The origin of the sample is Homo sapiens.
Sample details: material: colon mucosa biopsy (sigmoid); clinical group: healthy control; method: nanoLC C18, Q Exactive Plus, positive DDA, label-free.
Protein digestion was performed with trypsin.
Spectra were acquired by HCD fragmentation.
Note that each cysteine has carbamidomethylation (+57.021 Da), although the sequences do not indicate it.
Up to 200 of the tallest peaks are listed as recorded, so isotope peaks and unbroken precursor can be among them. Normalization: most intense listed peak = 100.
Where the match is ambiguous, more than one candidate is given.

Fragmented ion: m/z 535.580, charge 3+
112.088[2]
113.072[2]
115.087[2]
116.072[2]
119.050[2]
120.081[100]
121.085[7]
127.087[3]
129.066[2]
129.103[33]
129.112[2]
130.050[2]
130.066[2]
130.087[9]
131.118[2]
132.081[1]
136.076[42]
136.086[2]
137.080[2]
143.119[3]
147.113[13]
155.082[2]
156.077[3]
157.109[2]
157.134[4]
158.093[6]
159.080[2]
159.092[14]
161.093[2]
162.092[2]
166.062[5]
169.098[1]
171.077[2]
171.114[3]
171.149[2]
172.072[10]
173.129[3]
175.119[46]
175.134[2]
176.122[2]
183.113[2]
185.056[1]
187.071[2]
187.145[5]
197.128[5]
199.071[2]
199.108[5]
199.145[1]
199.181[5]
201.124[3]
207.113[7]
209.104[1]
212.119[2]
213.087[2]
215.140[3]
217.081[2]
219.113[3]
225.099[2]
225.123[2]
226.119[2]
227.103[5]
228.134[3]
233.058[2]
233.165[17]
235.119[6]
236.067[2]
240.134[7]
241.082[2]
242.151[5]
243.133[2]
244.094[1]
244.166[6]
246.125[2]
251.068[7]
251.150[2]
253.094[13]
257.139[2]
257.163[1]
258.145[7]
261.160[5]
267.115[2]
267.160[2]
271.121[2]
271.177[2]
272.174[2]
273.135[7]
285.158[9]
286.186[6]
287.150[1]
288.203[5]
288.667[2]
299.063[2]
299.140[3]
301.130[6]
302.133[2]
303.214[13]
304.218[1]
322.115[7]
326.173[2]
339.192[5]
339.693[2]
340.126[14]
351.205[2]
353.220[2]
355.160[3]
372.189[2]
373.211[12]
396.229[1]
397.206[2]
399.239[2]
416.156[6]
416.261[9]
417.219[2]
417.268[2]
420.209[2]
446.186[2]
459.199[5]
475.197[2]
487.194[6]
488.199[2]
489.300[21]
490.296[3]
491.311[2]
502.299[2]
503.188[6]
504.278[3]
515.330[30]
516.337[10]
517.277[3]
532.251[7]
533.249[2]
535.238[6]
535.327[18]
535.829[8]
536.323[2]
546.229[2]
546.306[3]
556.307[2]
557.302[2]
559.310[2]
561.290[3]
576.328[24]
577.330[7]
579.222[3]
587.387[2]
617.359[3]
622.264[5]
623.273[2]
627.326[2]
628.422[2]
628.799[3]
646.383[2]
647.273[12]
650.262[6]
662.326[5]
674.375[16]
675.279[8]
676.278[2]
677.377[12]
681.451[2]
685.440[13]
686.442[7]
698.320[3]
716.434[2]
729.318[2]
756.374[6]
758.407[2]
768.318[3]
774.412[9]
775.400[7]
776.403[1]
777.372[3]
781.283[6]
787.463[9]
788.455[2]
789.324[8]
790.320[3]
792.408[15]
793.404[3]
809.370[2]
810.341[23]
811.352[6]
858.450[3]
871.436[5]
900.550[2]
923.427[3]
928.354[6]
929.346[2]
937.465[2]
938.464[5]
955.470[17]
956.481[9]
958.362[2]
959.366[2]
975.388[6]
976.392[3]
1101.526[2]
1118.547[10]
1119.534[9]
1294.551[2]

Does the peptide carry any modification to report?
No.

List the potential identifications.
FSDHYYDTSWKR (0.99)

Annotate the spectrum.
y1 = 175.119, y2 = 303.214, y3 = 489.300, y4 = 576.328, y4 2+ = 288.667, y5 = 677.377, y5 2+ = 339.192, y6 = 792.408, y7 = 955.470, y8 = 1118.547, y11 2+ = 729.318, b4 = 487.194, b5 = 650.262, b7 = 928.354, y1-H2O = 157.109, y1-NH3 = 158.093, y2-NH3 = 286.186, y4-NH3 = 559.310, y7-H2O = 937.465, y8-NH3 = 1101.526, a2 = 207.113, a4 = 459.199, a5 = 622.264, DT-H2O internal = 199.071, DT internal = 217.081, DH-CO internal = 225.099, DH internal = 253.094, HY-CO internal = 273.135, HY internal = 301.130, SDH-H2O internal = 322.115, SDH internal = 340.126, DHY internal = 416.156, SDHY internal = 503.188, DHYY internal = 579.222, imm(R-NH3) = 112.088, imm(F) = 120.081, imm(Y) = 136.076, imm(W) = 159.092, imm(F) isotope = 121.085, imm(Y) isotope = 137.080, y1 isotope = 176.122, HY internal isotope = 302.133, y2 isotope = 304.218, y5 2+ isotope = 339.693, b4 isotope = 488.199, y4 isotope = 577.330, a5 isotope = 623.273, y6 isotope = 793.404, y7 isotope = 956.481